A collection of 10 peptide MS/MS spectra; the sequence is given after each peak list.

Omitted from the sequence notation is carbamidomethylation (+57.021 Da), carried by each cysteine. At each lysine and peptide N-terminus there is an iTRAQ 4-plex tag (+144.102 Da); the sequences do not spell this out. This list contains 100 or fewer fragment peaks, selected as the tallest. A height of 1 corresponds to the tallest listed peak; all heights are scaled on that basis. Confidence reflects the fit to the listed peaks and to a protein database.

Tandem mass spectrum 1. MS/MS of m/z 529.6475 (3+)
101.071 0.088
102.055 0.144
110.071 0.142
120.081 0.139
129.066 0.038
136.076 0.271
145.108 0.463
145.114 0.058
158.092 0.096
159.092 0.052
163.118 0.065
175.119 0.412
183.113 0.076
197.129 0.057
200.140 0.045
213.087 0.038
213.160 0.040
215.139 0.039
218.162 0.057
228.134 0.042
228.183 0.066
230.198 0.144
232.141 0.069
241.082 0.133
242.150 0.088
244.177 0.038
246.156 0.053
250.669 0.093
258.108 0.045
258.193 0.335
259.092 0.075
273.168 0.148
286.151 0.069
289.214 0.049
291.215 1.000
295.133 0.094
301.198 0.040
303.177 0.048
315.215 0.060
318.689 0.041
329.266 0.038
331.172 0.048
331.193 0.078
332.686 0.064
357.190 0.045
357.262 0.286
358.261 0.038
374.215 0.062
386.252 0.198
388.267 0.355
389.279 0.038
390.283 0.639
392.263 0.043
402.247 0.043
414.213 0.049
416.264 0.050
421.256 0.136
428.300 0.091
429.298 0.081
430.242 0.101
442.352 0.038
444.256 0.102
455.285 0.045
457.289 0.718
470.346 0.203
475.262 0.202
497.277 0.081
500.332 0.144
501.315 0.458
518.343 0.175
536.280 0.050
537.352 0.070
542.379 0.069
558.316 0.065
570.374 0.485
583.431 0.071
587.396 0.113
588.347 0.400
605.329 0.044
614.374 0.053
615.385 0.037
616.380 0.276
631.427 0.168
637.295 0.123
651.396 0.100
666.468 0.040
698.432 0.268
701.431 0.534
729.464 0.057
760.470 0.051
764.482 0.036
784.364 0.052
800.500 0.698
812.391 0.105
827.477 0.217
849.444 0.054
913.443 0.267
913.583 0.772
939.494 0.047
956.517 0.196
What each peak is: 291.215 = y1; 390.283 = y2; 518.343 = y3; 631.427 = y4; 760.470 = y5; 273.168 = b1; 386.252 = b2; 457.289 = b3; 570.374 = b4; 698.432 = b5; 827.477 = b6; 956.517 = b7; 500.332 = y3-H2O; 501.315 = y3-NH3; 939.494 = b7-NH3; 358.261 = a2; 429.298 = a3; 542.379 = a4; 101.071 = imm(Q); 102.055 = imm(E); 145.108 = intact tag
Best candidate: QLALQEEIQVK - high, 99%
Intensity explained: 38%; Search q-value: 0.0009

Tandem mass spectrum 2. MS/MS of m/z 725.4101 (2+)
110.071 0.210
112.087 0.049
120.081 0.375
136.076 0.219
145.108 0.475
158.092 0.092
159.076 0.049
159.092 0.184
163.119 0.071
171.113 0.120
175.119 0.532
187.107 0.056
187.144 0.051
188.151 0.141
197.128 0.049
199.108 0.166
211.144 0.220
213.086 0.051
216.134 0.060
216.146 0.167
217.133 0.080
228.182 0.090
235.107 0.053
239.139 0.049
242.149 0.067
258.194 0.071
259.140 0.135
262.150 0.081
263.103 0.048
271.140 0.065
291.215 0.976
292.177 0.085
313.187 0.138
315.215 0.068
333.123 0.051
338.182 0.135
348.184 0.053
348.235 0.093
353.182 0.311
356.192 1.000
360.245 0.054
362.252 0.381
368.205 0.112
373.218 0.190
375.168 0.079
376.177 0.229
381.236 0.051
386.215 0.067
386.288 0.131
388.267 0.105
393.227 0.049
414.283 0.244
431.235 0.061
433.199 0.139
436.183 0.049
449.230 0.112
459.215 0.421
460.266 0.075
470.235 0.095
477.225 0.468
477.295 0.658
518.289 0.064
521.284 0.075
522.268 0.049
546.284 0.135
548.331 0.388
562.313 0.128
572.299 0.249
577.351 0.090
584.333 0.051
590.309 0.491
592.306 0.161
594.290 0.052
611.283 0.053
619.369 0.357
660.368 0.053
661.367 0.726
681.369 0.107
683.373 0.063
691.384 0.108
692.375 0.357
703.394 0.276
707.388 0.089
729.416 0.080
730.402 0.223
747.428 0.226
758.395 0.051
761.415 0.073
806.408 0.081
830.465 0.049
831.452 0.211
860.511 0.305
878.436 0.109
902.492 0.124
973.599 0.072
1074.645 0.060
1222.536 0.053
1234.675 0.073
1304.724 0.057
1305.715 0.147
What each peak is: 291.215 = y1; 477.295 = y2; 548.331 = y3; 619.369 = y4; 747.428 = y5; 860.511 = y6; 973.599 = y7; 1074.645 = y8; 1234.675 = y9; 216.146 = b1; 376.177 = b2; 477.225 = b3; 590.309 = b4; 703.394 = b5; 831.452 = b6; 902.492 = b7; 460.266 = y2-NH3; 730.402 = y5-NH3; 459.215 = b3-H2O; 572.299 = b4-H2O; 188.151 = a1; 348.184 = a2; 449.230 = a3; 562.313 = a4; 271.140 = QAA internal; 313.187 = IQA internal; 375.168 = CTI internal; 159.092 = imm(W); 145.108 = intact tag
Best candidate: ACTIIQAAWK - high, 99%
Intensity explained: 44%; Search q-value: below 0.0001

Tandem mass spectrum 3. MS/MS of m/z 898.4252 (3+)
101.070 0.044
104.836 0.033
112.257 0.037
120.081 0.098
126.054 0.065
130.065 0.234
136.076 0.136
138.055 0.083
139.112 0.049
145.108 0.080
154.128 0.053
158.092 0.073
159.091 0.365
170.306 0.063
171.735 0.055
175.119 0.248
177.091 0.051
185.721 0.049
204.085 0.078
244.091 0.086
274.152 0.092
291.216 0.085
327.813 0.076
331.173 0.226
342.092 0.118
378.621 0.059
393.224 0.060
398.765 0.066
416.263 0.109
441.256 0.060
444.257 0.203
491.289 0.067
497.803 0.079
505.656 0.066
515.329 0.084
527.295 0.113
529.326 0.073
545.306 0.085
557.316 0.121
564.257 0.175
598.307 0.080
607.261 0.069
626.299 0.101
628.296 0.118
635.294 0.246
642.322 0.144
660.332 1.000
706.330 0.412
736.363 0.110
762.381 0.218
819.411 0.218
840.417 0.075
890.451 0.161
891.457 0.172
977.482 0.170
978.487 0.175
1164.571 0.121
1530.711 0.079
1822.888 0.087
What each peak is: 175.119 = y1; 564.257 = y4; 635.294 = y5; 706.330 = y6; 819.411 = y7; 890.451 = y8; 977.482 = y9; 331.173 = b2; 444.257 = b3; 545.306 = b4; 660.332 = b5; 1530.711 = b14; 158.092 = y1-NH3; 527.295 = b4-H2O; 642.322 = b5-H2O; 840.417 = b7-H2O; 416.263 = a3; 244.091 = DQ internal; 101.070 = imm(Q); 159.091 = imm(W); 145.108 = intact tag; 891.457 = y8+i; 978.487 = y9+i
Best candidate: GELTDPTGSGLDQDWSAIAATQCR - high, 99%
Intensity explained: 60%; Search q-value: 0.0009

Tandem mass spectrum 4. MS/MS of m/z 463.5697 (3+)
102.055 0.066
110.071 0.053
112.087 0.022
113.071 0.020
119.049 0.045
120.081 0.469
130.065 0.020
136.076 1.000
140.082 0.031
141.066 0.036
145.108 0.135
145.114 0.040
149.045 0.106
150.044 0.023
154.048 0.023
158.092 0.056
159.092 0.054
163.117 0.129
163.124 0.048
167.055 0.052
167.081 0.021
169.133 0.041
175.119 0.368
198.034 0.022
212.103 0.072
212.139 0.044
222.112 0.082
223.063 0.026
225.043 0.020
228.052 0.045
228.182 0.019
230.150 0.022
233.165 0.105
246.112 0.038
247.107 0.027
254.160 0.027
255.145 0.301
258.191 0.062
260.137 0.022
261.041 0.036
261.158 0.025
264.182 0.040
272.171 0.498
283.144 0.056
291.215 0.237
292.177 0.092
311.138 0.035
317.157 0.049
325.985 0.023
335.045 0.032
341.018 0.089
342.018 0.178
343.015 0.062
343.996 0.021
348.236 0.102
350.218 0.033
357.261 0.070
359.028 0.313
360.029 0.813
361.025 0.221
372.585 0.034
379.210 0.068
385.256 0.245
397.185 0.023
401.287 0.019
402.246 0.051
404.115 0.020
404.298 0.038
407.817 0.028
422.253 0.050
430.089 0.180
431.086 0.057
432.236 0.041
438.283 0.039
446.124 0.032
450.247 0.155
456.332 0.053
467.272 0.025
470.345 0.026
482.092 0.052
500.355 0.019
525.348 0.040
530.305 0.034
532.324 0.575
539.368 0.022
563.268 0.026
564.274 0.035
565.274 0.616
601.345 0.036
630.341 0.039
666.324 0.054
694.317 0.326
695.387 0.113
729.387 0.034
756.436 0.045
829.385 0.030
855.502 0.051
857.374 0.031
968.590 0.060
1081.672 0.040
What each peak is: 175.119 = y1; 272.171 = y2; 385.256 = y3; 532.324 = y4; 695.387 = y5; 292.177 = b1; 379.210 = b2; 450.247 = b3; 565.274 = b4; 694.317 = b5; 857.374 = b6; 158.092 = y1-NH3; 254.160 = y2-H2O; 255.145 = y2-NH3; 432.236 = b3-H2O; 264.182 = a1; 422.253 = a3; 666.324 = a5; 829.385 = a6; 233.165 = FI-CO internal; 261.158 = FI internal; 283.144 = YF-CO internal; 311.138 = YF internal; 102.055 = imm(E); 112.087 = imm(R-NH3); 120.081 = imm(F); 136.076 = imm(Y); 145.108 = intact tag
Best candidate: FSADEYFIPR - high, 99%
Intensity explained: 54%; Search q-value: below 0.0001

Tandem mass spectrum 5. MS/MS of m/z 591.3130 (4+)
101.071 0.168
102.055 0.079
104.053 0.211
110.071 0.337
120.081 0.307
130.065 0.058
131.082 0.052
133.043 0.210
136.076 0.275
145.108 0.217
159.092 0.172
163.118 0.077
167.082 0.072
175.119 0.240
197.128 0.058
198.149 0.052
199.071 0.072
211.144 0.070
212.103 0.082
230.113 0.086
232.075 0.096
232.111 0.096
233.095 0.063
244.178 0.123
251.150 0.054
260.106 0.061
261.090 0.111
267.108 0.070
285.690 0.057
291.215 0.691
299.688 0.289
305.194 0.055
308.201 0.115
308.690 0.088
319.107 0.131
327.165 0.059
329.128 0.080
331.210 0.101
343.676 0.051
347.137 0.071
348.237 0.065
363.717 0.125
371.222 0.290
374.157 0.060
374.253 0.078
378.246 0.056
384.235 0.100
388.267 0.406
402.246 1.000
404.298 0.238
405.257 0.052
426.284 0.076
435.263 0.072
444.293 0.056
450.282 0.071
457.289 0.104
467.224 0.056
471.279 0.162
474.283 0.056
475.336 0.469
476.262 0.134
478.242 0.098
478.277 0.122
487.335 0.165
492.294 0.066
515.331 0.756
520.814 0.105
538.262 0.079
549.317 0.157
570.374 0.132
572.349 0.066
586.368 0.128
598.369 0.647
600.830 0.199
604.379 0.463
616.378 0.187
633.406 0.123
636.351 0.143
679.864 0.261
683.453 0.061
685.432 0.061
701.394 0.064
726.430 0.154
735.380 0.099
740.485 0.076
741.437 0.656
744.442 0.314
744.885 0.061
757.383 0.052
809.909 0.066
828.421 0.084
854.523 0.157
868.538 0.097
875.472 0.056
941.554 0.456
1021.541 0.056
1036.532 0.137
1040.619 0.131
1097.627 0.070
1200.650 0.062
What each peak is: 291.215 = y1; 404.298 = y2; 475.336 = y3; 604.379 = y4; 741.437 = y5; 371.222 = y5(2+); 854.523 = y6; 941.554 = y7; 471.279 = y7(2+); 1040.619 = y8; 520.814 = y8(2+); 1200.650 = y9; 600.830 = y9(2+); 636.351 = y10(2+); 679.864 = y11(2+); 809.909 = y13(2+); 244.178 = b1; 331.210 = b2; 402.246 = b3; 515.331 = b4; 616.378 = b5; 744.442 = b6; 875.472 = b7; 586.368 = y4-H2O; 735.380 = y12-H2O(2+); 384.235 = b3-H2O; 598.369 = b5-H2O; 726.430 = b6-H2O; 374.253 = a3; 487.335 = a4; 212.103 = TQ-H2O internal; 230.113 = TQ internal; 232.075 = AC internal; 232.111 = QM-CO internal; 233.095 = ME-CO internal; 251.150 = IH internal; 260.106 = QM internal; 261.090 = ME internal; 267.108 = HE internal; 319.107 = SAC internal; 329.128 = CVS-H2O internal; 347.137 = CVS internal; 467.224 = SIHE internal; 101.071 = imm(Q); 102.055 = imm(E); 104.053 = imm(M); 110.071 = imm(H); 133.043 = imm(C(cam)); 145.108 = intact tag
Best candidate: VSALTQMESACVSIHEALK - high, 99%
Intensity explained: 67%; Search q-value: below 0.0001

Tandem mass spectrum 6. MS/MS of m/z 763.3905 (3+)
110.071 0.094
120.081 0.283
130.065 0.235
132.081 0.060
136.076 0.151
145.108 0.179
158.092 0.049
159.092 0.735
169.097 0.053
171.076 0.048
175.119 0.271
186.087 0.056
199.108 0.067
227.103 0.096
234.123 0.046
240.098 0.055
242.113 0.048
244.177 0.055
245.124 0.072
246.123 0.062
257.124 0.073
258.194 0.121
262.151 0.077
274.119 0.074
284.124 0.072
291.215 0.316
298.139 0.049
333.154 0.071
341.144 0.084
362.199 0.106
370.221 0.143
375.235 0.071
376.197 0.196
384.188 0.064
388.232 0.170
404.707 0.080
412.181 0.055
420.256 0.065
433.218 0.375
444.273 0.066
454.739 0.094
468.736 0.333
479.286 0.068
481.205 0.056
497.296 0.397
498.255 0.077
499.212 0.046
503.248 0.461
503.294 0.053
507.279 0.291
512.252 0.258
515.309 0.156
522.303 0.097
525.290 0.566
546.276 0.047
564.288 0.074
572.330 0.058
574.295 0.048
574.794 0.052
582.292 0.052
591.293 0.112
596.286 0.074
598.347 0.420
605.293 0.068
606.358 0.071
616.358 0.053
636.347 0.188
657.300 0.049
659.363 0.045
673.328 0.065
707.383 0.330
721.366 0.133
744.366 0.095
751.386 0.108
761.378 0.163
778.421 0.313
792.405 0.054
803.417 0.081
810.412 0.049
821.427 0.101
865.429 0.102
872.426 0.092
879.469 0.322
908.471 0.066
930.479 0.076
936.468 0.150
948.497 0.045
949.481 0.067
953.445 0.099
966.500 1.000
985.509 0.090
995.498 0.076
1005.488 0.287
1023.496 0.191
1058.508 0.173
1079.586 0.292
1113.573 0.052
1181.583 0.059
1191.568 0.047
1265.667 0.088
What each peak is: 175.119 = y1; 262.151 = y2; 375.235 = y3; 522.303 = y4; 636.347 = y5; 707.383 = y6; 778.421 = y7; 879.469 = y8; 966.500 = y9; 1079.586 = y10; 1265.667 = y11; 244.177 = b1; 388.232 = b3; 525.290 = b4; 751.386 = b6; 376.197 = b6(2+); 404.707 = b7(2+); 865.429 = b8; 433.218 = b8(2+); 936.468 = b9; 468.736 = b9(2+); 1023.496 = b10; 512.252 = b10(2+); 605.293 = b11(2+); 158.092 = y1-NH3; 245.124 = y2-NH3; 948.497 = y9-H2O; 949.481 = y9-NH3; 370.221 = b3-H2O; 507.279 = b4-H2O; 1005.488 = b10-H2O; 503.248 = b10-H2O(2+); 1191.568 = b11-H2O; 596.286 = b11-H2O(2+); 497.296 = a4; 908.471 = a9; 995.498 = a10; 186.087 = AN internal; 199.108 = PE-CO internal; 227.103 = PE internal; 246.123 = SW-CO internal; 257.124 = AAN internal; 274.119 = SW internal; 284.124 = PEG internal; 333.154 = ANF internal; 341.144 = PEGG internal; 412.181 = PEGGA internal; 499.212 = PEGGAS internal; 110.071 = imm(H); 120.081 = imm(F); 159.092 = imm(W); 145.108 = intact tag
Best candidate: VGSHPEGGASWLSTAANFLSR - high, 99%
Intensity explained: 69%; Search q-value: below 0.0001

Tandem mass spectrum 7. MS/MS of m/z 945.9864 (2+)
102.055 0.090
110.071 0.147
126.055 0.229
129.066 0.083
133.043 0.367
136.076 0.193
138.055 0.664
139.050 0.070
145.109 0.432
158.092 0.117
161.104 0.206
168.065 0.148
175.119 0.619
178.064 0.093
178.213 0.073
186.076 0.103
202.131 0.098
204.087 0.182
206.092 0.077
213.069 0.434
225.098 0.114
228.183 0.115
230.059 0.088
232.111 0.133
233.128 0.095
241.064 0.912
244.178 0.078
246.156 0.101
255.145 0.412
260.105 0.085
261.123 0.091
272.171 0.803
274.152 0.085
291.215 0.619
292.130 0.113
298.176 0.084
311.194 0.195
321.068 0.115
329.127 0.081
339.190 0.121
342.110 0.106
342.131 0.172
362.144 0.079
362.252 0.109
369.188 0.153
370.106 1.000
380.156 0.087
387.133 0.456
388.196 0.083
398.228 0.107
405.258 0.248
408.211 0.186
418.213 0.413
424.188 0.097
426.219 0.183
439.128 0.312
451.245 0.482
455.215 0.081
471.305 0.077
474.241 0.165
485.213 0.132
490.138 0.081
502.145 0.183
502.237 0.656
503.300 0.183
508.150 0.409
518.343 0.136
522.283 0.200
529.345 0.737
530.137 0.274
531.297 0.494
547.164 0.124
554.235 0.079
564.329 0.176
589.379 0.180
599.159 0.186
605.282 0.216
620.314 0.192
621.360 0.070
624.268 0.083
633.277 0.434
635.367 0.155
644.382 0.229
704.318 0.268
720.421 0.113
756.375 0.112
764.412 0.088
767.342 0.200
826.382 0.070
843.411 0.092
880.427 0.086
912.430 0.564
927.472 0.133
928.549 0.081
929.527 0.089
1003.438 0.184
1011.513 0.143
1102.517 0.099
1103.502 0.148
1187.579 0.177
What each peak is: 291.215 = y1; 405.258 = y2; 518.343 = y3; 589.379 = y4; 720.421 = y5; 202.131 = b1; 339.190 = b2; 426.219 = b3; 767.342 = b6; 880.427 = b7; 408.211 = b3-H2O; 311.194 = a2; 398.228 = a3; 102.055 = imm(E); 110.071 = imm(H); 136.076 = imm(Y); 145.109 = intact tag
Best candidate: GHSPEDIYQMALNK - fairly high, 90%
Intensity explained: 15%; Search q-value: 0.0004

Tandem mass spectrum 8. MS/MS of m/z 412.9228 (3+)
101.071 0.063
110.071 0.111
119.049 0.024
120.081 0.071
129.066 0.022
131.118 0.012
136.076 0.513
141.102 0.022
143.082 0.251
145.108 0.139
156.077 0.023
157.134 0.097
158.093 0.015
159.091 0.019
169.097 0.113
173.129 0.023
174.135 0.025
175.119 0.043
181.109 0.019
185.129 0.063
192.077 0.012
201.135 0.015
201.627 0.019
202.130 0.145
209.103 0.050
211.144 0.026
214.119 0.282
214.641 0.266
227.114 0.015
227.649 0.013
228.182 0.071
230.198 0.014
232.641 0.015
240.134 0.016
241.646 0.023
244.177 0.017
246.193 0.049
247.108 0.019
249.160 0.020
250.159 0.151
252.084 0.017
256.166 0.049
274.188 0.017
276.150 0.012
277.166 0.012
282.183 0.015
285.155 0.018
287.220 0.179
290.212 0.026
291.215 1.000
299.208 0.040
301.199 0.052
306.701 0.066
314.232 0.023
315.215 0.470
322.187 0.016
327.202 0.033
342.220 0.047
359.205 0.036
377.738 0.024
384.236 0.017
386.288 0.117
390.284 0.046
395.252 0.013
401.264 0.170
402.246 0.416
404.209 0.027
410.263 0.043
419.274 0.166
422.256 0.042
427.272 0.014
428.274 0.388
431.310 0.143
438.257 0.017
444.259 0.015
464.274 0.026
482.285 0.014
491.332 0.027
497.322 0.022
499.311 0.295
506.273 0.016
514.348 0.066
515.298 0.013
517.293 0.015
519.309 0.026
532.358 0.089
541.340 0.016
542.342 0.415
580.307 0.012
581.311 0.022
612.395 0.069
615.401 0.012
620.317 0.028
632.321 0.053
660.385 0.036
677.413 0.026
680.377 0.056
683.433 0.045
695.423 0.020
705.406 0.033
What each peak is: 291.215 = y1; 419.274 = y2; 532.358 = y3; 695.423 = y4; 202.130 = b1; 315.215 = b2; 542.342 = b4; 705.406 = b5; 274.188 = y1-NH3; 401.264 = y2-H2O; 402.246 = y2-NH3; 201.627 = y2-NH3(2+); 514.348 = y3-H2O; 677.413 = y4-H2O; 174.135 = a1; 287.220 = a2; 386.288 = a3; 101.071 = imm(Q); 136.076 = imm(Y); 145.108 = intact tag
Best candidate: GIVQYLQK - high, 99%
Intensity explained: 50%; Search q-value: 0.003

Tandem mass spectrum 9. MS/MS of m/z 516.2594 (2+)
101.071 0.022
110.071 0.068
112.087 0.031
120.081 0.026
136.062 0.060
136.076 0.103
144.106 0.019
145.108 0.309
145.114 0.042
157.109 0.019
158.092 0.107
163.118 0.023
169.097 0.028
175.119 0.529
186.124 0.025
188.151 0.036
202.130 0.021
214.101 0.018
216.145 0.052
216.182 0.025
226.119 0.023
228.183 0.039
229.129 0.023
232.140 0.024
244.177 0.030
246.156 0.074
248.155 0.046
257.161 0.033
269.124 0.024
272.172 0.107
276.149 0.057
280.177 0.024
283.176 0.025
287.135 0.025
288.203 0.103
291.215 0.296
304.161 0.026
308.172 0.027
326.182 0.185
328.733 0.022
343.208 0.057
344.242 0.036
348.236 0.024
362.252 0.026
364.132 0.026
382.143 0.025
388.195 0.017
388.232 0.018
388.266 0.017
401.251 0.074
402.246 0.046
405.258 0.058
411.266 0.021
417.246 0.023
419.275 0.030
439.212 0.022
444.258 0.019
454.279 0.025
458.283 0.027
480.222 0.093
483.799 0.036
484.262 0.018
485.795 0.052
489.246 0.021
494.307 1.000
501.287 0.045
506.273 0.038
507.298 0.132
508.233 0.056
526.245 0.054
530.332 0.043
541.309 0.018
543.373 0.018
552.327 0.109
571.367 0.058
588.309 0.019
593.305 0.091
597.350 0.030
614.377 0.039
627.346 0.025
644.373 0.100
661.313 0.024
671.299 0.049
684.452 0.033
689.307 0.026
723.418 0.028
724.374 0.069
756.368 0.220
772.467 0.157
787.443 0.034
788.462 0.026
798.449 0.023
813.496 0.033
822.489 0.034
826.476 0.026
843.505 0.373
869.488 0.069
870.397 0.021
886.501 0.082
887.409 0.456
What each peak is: 175.119 = y1; 246.156 = y2; 343.208 = y3; 506.273 = y4; 593.305 = y5; 756.368 = y6; 276.149 = b1; 439.212 = b2; 526.245 = b3; 689.307 = b4; 157.109 = y1-H2O; 158.092 = y1-NH3; 229.129 = y2-NH3; 326.182 = y3-NH3; 489.246 = y4-NH3; 508.233 = b3-H2O; 671.299 = b4-H2O; 248.155 = a1; 661.313 = a4; 112.087 = imm(R-NH3); 136.076 = imm(Y); 145.108 = intact tag
Best candidate: MYSYPAR - high, 99%
Intensity explained: 30%; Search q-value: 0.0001

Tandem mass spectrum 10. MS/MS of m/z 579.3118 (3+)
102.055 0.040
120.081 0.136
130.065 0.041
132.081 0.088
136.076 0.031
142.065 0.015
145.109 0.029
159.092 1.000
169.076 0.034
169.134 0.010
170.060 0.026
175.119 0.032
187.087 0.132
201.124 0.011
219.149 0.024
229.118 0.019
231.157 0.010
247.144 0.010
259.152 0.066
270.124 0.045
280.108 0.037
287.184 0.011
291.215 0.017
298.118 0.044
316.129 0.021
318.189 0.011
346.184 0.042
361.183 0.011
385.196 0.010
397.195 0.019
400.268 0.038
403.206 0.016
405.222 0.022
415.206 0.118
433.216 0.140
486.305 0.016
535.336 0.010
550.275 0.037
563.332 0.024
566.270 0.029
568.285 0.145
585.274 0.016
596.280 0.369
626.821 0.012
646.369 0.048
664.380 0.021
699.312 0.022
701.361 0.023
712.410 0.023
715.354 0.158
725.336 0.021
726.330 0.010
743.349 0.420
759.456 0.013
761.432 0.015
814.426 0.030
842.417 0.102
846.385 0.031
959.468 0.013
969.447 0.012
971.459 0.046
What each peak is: 175.119 = y1; 361.183 = y3; 585.274 = y5; 699.312 = y6; 846.385 = y7; 959.468 = y8; 287.184 = b2; 400.268 = b3; 563.332 = b4; 664.380 = b5; 646.369 = b5-H2O; 759.456 = b6-H2O; 535.336 = a4; 120.081 = imm(F); 136.076 = imm(Y); 145.109 = intact tag
Best candidate: AALYTLLFNSHADR - fairly high, 90%
Intensity explained: 12%; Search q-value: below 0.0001

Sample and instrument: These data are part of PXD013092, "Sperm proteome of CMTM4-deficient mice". Species of origin: Mus musculus. Sample conditions: material: sperm; itraq mix: Cmtm4 knockout and wild type. Protease for the digest: trypsin. Instrument: Q Exactive.